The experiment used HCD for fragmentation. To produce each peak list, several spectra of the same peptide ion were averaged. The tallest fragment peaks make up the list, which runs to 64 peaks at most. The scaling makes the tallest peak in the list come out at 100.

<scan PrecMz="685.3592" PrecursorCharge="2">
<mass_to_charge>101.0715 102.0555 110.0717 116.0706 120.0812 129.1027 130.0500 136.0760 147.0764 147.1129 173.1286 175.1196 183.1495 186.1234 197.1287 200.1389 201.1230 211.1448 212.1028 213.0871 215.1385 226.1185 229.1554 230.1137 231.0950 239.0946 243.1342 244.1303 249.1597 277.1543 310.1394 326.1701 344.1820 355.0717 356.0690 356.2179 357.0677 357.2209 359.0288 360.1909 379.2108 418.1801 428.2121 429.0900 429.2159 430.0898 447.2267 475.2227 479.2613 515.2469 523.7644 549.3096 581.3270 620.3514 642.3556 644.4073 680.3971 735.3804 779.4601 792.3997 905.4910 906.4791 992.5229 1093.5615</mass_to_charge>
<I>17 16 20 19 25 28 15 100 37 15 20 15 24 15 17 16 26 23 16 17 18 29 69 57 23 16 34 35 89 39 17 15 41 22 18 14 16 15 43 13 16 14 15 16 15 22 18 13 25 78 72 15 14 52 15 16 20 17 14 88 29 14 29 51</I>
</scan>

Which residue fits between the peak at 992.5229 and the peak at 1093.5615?
The residue mass of threonine (T) is 101.0477, which matches the gap of 101.0386.

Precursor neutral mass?
It is 1368.704 Da, since (m/z − 1.00728) × 2 gives that value.

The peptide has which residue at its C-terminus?
Phenylalanine, written F.

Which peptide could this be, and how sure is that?
LYTSLGDAAVGRF
Chance of being right: 0.99

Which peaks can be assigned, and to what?
379.2108: y3; 549.3096: y5; 620.3514: y6; 735.3804: y7; 792.3997: y8; 905.4910: y9; 992.5229: y10; 1093.5615: y11; 277.1543: b2; 360.1909: b3-H2O; 447.2267: b4-H2O; 249.1597: a2; 120.0812: Imm-F; 136.0760: Imm-Y; 906.4791: y9 M+1

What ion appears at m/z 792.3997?
The identity of the m/z 792.3997 peak is y8: the last 8 residues (GDAAVGRF), charge 1+.

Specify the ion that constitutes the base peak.
What appears at m/z 136.0760 is Imm-Y, namely the immonium ion of tyrosine.